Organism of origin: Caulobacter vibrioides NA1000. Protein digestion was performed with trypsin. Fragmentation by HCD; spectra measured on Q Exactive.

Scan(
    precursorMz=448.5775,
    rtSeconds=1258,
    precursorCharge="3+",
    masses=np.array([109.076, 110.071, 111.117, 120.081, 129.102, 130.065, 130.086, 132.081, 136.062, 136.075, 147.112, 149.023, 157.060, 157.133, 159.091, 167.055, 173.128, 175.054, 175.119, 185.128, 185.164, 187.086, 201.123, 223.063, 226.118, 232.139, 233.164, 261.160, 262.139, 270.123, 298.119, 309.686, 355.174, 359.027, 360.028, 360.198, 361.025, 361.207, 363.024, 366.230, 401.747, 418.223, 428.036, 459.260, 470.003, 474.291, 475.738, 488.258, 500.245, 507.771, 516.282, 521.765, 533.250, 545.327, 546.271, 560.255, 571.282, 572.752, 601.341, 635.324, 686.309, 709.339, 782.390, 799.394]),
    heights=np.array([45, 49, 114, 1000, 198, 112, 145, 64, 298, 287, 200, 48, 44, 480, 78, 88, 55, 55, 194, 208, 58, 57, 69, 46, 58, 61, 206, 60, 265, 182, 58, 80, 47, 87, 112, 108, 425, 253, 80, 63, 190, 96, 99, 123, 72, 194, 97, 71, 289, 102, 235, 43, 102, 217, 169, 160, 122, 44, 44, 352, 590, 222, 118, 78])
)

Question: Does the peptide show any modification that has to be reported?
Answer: No modification to report.

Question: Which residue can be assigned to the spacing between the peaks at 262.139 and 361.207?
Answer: The residue matching the gap of 99.068 is valine (V), residue mass 99.068.

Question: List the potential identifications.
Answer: RLDDADLAIVDK [99%]

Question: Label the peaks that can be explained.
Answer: [(686.309, "b6+"), (500.245, "b4+"), (262.139, "y2+"), (361.207, "y3+"), (545.327, "y5+"), (147.112, "y1+"), (129.102, "y1-H2O+"), (474.291, "y4+"), (130.086, "y1-NH3+"), (571.282, "b5+"), (799.394, "b7+")]

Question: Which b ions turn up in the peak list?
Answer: b4, b5, b6 and b7.

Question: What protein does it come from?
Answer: Ribose-phosphate pyrophosphokinase (prs, B8GZV1), residues 181 to 192.

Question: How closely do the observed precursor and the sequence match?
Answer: Theoretical m/z 448.5770; mass error +1.1 ppm.

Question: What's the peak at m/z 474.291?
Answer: The peak at m/z 474.291 belongs to y4+, i.e. the last 4 residues (IVDK), charge 1+.